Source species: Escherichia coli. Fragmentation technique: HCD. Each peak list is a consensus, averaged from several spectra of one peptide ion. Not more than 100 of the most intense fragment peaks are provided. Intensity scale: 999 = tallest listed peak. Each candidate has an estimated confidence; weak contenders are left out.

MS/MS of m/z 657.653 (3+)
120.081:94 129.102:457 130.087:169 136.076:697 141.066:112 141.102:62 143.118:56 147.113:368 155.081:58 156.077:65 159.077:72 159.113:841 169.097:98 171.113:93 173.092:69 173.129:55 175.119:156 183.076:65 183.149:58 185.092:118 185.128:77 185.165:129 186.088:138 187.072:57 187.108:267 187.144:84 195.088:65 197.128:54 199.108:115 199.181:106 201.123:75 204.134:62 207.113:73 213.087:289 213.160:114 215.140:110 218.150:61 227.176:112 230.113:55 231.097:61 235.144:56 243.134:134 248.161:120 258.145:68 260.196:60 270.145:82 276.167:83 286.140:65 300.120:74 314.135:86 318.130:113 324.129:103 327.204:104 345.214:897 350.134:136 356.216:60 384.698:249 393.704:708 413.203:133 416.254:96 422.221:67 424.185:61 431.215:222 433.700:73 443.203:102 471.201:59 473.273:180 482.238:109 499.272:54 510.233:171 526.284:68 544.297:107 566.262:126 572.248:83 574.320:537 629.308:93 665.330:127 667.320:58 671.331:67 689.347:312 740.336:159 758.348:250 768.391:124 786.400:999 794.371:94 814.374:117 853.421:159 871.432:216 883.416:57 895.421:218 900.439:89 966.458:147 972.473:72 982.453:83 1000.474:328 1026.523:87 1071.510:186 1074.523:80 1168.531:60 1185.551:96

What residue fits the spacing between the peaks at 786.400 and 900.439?
A gap of 114.039 fits asparagine (N), residue mass 114.043.

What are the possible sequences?
SVEGHFTLEANPDTGAPTK
Assignment confidence: 99%

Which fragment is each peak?
147.11,y1
248.16,y2
345.21,y3
416.25,y4
473.27,y5
574.32,y6
689.35,y7
786.40,y8
393.70,y8++
900.44,y9
187.11,b2
510.23,b5
758.35,b7
871.43,b8
1000.47,b9
1071.51,b10
1185.55,b11
129.10,y1-H2O
130.09,y1-NH3
327.20,y3-H2O
671.33,y7-H2O
768.39,y8-H2O
384.70,y8-H2O++
883.42,y9-NH3
169.10,b2-H2O
740.34,b7-H2O
853.42,b8-H2O
1168.53,b11-NH3
159.11,a2
482.24,a5
972.47,a9
141.07,internal-TG-H2O
159.08,internal-TG
171.11,internal-PT-CO
185.09,internal-PD-CO
186.09,internal-AN
187.07,internal-EG
187.14,internal-TL-CO
195.09,internal-GH
197.13,internal-TL-H2O
199.11,internal-PT
213.09,internal-PD
215.14,internal-TL
230.11,internal-TGA
243.13,internal-LE
270.15,internal-APT
286.14,internal-VEG
314.14,internal-PDT
324.13,internal-EGH
443.20,internal-GHFT
471.20,internal-EGHF
499.27,internal-HFTL
120.08,imm F

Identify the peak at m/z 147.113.
You are looking at y1 at m/z 147.113, which corresponds to the last residue (K), charge 1+.

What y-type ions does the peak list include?
y1, y2, y3, y4, y5, y6, y7, y8 and y9.

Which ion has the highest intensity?
The peak at m/z 786.400 belongs to y8, i.e. the last 8 residues (PDTGAPTK), charge 1+.